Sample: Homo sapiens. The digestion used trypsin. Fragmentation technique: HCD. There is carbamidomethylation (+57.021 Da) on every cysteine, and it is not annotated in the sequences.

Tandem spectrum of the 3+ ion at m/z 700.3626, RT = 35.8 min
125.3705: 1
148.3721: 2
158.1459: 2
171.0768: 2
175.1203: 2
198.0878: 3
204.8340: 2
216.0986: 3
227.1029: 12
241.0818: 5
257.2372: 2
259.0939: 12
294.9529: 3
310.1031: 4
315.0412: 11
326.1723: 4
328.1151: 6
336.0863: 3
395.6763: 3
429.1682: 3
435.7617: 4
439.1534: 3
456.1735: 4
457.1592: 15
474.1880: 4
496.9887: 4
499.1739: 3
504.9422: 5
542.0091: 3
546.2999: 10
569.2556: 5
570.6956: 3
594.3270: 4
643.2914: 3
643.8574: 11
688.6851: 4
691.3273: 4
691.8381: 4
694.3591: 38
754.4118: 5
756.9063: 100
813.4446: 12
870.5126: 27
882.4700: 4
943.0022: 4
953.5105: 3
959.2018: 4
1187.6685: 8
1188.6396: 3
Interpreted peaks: 175.1203: y1, 198.0878: b2-H2O, 216.0986: b2, 227.1029: internal-PE, 241.0818: internal-EE-H2O, 259.0939: internal-EE, 326.1723: internal-PEV, 328.1151: b3-NH3, 435.7617: y8++, 456.1735: b4-H2O, 457.1592: b4-NH3, 474.1880: b4, 546.2999: y5, 569.2556: b5-H2O, 594.3270: y11++, 643.2914: internal-PEVTSE, 643.8574: y12++, 694.3591: prec-H2O+++, 756.9063: y14++, 813.4446: y15++, 870.5126: y8
Best candidate: QSEEIPEVTSEPVKGSLNR (0.90)
Modifications: none | Precursor error: +5.6 ppm | Source protein: LON peptidase N-terminal domain and RING finger protein 1 (LONRF1, Q17RB8) | Location: 371-389 | Taxon: Homo sapiens | Precursor neutral mass: 2098.066 Da | Order taken from the database: Q1-S2, P6-E7, T9-E11, P12-K14, G15-N18